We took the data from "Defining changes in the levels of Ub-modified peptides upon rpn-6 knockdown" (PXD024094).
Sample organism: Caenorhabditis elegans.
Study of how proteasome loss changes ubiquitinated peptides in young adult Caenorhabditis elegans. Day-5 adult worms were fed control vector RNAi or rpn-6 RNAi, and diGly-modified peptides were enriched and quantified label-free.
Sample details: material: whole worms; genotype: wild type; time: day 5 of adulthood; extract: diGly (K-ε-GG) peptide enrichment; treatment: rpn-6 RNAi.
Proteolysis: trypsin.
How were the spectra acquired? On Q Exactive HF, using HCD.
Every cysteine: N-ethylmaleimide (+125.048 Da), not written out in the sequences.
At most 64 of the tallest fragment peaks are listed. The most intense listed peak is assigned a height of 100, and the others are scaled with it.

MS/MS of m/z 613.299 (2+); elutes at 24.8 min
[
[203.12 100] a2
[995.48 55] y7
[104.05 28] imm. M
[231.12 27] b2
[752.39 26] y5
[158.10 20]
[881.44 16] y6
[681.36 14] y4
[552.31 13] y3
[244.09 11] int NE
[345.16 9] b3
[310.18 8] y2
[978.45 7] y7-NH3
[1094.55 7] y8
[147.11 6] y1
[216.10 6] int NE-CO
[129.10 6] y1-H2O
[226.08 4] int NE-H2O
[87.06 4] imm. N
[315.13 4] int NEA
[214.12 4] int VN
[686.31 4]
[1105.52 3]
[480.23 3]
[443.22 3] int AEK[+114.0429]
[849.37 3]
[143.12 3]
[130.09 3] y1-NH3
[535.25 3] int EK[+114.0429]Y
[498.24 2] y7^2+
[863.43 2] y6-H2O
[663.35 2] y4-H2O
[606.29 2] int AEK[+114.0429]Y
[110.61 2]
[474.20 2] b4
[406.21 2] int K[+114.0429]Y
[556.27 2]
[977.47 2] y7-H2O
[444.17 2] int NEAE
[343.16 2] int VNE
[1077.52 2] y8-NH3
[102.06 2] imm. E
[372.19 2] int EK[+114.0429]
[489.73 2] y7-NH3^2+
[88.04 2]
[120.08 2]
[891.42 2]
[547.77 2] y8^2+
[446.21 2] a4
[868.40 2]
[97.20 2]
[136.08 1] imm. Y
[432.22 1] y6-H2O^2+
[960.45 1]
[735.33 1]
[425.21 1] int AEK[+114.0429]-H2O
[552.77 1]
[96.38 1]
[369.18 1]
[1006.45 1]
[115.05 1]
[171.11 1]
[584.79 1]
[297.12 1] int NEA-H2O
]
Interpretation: MVNEAEK[+114.0429]YK (99%)
Chemical formula: C52H84N14O18S
Share of listed intensity explained: 87%
Bonds covered: 8 of 8
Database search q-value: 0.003
Protein match: Heat shock protein hsp-1 (hsp-1, P09446)